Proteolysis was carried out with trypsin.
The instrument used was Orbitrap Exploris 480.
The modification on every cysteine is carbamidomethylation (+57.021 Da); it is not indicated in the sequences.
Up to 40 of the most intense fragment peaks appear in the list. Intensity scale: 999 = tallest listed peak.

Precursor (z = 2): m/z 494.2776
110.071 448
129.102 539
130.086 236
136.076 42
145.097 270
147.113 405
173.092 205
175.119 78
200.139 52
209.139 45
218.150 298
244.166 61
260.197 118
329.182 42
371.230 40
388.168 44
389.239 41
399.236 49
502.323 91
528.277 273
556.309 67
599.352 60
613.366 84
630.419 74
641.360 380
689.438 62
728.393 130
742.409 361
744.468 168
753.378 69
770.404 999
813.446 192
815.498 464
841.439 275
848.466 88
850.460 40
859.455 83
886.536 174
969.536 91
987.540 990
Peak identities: 129.102 (y1-H2O) | 130.086 (y1-NH3) | 147.113 (y1) | 200.139 (y2-H2O) | 218.150 (y2) | 329.182 (y3-H2O) | 399.236 (b3) | 528.277 (b4) | 613.366 (a5) | 641.360 (b5) | 742.409 (a6) | 753.378 (b6-NH3) | 770.404 (b6) | 813.446 (a7) | 841.439 (b7) | 987.540 (precursor)
Leading candidate: RIEELEAK - 99%
Modified residues: none
Formula: C42H74N12O15
Monoisotopic mass: 986.5397 Da
Mass error: +1.0 ppm
Bonds covered: 5 of 7